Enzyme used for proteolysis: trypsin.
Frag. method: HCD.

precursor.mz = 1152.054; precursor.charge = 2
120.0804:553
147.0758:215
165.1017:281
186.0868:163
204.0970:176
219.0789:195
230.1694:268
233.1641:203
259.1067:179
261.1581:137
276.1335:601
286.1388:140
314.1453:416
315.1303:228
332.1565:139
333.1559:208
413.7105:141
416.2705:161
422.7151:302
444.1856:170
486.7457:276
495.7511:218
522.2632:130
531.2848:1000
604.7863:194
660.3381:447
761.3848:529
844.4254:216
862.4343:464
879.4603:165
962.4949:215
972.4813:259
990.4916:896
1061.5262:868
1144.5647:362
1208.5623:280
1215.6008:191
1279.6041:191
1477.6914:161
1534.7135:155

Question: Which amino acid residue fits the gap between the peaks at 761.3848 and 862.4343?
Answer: The step is 101.0495; threonine (T) has residue mass 101.0477 and matches it.

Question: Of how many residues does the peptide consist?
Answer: Number of residues: 19.

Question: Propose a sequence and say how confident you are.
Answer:
#1 [TMT6plex]-SVDETTQAM[Oxidation]AFDGIIFQGQ | 99%

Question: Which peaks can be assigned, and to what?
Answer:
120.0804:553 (imm. F)
147.0758:215 (y1+)
165.1017:281 (?)
186.0868:163 (y2-H2O+)
204.0970:176 (y2+)
219.0789:195 (int. AM[Oxidation])
230.1694:268 (whole tag)
233.1641:203 (int. IF-CO)
259.1067:179 (?)
261.1581:137 (int. IF)
276.1335:601 (int. FQ)
286.1388:140 (int. DGI)
314.1453:416 (y3-H2O+)
315.1303:228 (y3-NH3+)
332.1565:139 (y3+)
333.1559:208 (int. FQG)
413.7105:141 (?)
416.2705:161 (b2+)
422.7151:302 (?)
444.1856:170 (?)
486.7457:276 (?)
495.7511:218 (?)
522.2632:130 (?)
531.2848:1000 (?)
604.7863:194 (?)
660.3381:447 (b4+)
761.3848:529 (b5+)
844.4254:216 (b6-H2O+)
862.4343:464 (b6+)
879.4603:165 (?)
962.4949:215 (a7+)
972.4813:259 (b7-H2O+)
990.4916:896 (b7+)
1061.5262:868 (b8+)
1144.5647:362 (b9-CH4SO+)
1208.5623:280 (b9+)
1215.6008:191 (b10-CH4SO+)
1279.6041:191 (b10+)
1477.6914:161 (b12-CH4SO+)
1534.7135:155 (b13-CH4SO+)

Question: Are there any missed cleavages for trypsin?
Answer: No missed sites.